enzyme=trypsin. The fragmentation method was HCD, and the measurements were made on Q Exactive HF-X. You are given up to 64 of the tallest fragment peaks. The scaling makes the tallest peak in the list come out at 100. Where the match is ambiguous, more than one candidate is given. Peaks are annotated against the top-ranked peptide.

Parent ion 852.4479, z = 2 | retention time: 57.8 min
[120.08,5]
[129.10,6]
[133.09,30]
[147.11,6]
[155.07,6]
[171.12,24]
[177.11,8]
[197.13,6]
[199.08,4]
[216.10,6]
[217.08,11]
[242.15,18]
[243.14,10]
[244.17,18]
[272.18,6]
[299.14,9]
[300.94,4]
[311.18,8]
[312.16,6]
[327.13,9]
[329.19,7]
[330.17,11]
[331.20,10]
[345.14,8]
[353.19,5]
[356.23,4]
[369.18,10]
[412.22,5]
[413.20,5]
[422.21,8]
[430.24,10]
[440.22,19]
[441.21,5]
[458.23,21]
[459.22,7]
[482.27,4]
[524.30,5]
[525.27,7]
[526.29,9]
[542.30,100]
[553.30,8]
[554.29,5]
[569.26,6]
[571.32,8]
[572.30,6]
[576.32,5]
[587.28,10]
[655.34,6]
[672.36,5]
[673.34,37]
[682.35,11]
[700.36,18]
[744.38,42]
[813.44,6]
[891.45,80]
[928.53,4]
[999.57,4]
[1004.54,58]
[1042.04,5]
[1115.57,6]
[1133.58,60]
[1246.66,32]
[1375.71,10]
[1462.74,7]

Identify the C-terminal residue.
Lysine, K.

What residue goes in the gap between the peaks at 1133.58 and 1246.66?
gap=113.08; residue=leucine or isoleucine (L/I); residue mass=113.08

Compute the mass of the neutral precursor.
1702.881 Da, where the mass equals 2 times (m/z − 1.00728).

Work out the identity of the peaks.
m/z 120.08: Imm-F
m/z 129.10: y1-H2O
m/z 147.11: y1
m/z 171.12: b2
m/z 199.08: internal SE-H2O
m/z 216.10: internal GAS
m/z 217.08: internal SE
m/z 242.15: b3
m/z 243.14: internal EL
m/z 244.17: y2
m/z 299.14: internal PNS
m/z 311.18: b4-H2O
m/z 312.16: internal SEL-H2O
m/z 329.19: b4
m/z 330.17: internal SEL
m/z 331.20: y3
m/z 345.14: internal GASE
m/z 430.24: a5
m/z 440.22: b5-H2O
m/z 458.23: b5
m/z 459.22: internal SELE
m/z 525.27: y5-NH3
m/z 542.30: y5
m/z 553.30: b6-H2O
m/z 571.32: b6
m/z 655.34: y6-H2O
m/z 672.36: a7
m/z 673.34: y6
m/z 682.35: b7-H2O
m/z 700.36: b7
m/z 744.38: y7
m/z 813.44: b8
m/z 891.45: y8
m/z 1004.54: y9
m/z 1115.57: y10-H2O
m/z 1133.58: y10
m/z 1246.66: y11
m/z 1375.71: y12
m/z 1462.74: y13

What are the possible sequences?
1. LGASELEIFAMPNSPK: almost certain, 99%

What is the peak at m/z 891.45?
Ion y8 is the peak at m/z 891.45: the last 8 residues (FAMPNSPK), charge 1+.